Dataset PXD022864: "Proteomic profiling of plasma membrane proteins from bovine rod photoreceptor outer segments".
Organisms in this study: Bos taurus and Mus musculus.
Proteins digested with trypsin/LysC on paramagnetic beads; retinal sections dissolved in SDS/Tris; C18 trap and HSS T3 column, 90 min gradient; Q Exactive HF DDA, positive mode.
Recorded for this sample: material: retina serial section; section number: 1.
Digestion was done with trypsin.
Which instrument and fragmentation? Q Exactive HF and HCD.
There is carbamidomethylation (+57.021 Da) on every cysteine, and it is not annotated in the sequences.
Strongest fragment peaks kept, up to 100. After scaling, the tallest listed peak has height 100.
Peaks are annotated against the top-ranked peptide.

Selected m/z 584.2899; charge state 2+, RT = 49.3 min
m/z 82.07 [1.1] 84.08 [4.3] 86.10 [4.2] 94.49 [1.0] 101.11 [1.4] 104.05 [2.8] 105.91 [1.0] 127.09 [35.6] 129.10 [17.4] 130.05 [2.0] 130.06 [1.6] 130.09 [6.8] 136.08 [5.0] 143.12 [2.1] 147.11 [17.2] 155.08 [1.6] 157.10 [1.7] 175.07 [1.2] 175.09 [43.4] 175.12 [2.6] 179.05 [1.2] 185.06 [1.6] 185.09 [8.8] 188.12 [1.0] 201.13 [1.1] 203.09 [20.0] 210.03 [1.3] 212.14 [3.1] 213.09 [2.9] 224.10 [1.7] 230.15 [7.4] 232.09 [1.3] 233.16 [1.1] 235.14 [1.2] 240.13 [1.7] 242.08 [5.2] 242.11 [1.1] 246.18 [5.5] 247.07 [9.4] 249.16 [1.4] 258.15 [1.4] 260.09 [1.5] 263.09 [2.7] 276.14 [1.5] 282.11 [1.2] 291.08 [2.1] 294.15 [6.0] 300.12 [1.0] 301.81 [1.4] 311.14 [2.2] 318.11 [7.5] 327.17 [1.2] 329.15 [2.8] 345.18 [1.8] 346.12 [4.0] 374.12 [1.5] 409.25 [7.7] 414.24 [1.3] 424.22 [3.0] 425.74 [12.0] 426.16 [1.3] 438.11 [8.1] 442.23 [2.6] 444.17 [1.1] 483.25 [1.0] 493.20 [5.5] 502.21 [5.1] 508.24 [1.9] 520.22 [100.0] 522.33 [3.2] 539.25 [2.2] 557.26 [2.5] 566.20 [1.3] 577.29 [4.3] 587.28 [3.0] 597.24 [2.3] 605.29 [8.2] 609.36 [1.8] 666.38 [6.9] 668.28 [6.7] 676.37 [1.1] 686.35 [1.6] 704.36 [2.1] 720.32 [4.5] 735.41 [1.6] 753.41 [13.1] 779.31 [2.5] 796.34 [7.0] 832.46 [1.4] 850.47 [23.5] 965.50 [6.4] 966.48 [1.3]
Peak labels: 147.11 (y1), 246.18 (y2), 409.25 (y3), 522.33 (y4), 609.36 (y5), 666.38 (y6), 753.41 (y7), 850.47 (y8), 425.74 (y8++), 965.50 (y9), 483.25 (y9++), 203.09 (b2), 318.11 (b3), 129.10 (y1-H2O), 130.09 (y1-NH3), 735.41 (y7-H2O), 832.46 (y8-H2O), 175.09 (a2), 232.09 (internal SGS), 240.13 (internal GSL-H2O), 258.15 (internal GSL), 282.11 (internal DPS-H2O), 300.12 (internal DPS), 329.15 (internal PSGS), 345.18 (internal SGSL), 442.23 (internal PSGSL), 605.29 (internal PSGSLY), 84.08 (Imm-K-NH3), 86.10 (Imm-L/I), 101.11 (Imm-K), 104.05 (Imm-M), 136.08 (Imm-Y)
Leading candidate: AMDPSGSLYVK
Assignment confidence: 0.99
Modifications: none; Monoisotopic mass: 1166.5642 Da; Precursor mass error: +0.9 ppm; Matched intensity: 44%; Backbone bonds with an ion: 9 of 10; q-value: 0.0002; Protein match: Retinol dehydrogenase (Rdh8, D3Z6W3); Protein positions: 270-280; Measured neutral mass: 1166.565 Da; Order taken from the database: A1-M2
Likely co-fragmented peptide: DSGIQACFDR [z=2] - 175.12 (y1), 260.09 (b3), 597.24 (y4), 668.28 (y5), 796.34 (y6)